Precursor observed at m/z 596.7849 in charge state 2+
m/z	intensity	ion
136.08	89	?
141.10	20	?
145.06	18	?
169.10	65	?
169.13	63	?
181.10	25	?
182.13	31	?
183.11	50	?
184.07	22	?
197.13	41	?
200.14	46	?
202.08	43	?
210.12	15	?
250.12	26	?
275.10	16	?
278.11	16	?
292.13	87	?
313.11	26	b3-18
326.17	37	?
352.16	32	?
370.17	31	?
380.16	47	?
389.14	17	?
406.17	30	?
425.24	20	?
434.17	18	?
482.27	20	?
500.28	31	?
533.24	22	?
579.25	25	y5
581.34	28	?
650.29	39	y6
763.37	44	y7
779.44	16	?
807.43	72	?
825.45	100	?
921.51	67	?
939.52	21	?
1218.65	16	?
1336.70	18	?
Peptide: ESNVLAGMSER
ID confidence: 90%
Other contenders: nothing close
Mods: none
Molecular formula: C47H81N15O19S
Precursor mass error: -0.1 ppm
Backbone bonds with an ion: 3 of 10
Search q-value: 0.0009
Source protein: Glycosyl transferases group 1 family protein (BG04_3420, A0A0B6AMZ9)
Protein positions: 386-396
Protein's organism: Priestia megaterium
Stretches of unproven order: E1-V4, G7-R11

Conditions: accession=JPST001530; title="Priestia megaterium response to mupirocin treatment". The sample was obtained from Priestia megaterium NBRC 15308 = ATCC 14581. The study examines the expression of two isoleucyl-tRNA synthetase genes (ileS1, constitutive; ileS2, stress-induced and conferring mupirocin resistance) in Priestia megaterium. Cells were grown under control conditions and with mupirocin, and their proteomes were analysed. Sample details: strain: NBRC 15308 (ATCC 14581). Proteins were proteolysed with trypsin. Instrument: Q Exactive.